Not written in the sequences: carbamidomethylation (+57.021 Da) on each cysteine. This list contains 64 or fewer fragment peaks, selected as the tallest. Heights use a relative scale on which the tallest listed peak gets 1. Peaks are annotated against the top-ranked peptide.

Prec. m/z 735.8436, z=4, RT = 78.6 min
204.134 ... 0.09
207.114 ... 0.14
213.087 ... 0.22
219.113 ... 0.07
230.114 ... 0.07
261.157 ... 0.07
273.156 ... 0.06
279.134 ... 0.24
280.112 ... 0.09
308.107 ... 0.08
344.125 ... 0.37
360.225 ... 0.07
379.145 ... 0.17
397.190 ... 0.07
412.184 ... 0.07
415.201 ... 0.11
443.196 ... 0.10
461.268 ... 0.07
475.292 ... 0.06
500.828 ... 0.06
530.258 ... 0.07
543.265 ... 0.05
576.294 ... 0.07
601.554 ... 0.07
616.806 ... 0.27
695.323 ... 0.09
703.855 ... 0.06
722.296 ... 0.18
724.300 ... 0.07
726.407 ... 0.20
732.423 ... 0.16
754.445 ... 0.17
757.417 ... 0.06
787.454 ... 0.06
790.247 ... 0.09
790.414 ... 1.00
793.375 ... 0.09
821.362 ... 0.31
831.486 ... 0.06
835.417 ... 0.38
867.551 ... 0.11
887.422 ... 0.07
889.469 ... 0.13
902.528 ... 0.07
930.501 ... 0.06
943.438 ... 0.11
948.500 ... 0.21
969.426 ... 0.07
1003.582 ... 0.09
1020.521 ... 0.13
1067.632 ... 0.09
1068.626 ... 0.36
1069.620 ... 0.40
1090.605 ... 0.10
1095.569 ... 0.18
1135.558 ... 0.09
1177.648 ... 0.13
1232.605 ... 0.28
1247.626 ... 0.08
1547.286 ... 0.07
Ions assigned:
* 732.423 = y6
* 831.486 = y7 +V
* 902.528 = y8 +A
* 1003.582 = y9 +T
* 1090.605 = y10 +S
* 1177.648 = y11 +S
* 887.422 = y16^2
* 722.296 = b6
* 821.362 = b7 +V
Rank 1: RMEM[+15.9949]SAVFAQDSCSFSSTAVTDQLKK, 50%; or RM[+15.9949]EMSAVFAQDSCSFSSTAVTDQLKK, 40%
These differ only in where the modification sits.

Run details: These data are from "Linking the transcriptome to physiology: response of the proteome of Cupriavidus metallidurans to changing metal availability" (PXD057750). Species sampled: Cupriavidus metallidurans CH34. Ultrasonication, ultracentrifugation into soluble and membrane fractions, SP3 digestion with trypsin/Lys-C, C18 cleanup; 180 min nanoLC gradient, Orbitrap Exploris 480 with FAIMS, label-free. Experimental condition: medium: Tris-buffered mineral salt medium with sodium gluconate. Protease: trypsin. MS2 spectra: HCD, acquired on Orbitrap Exploris 480.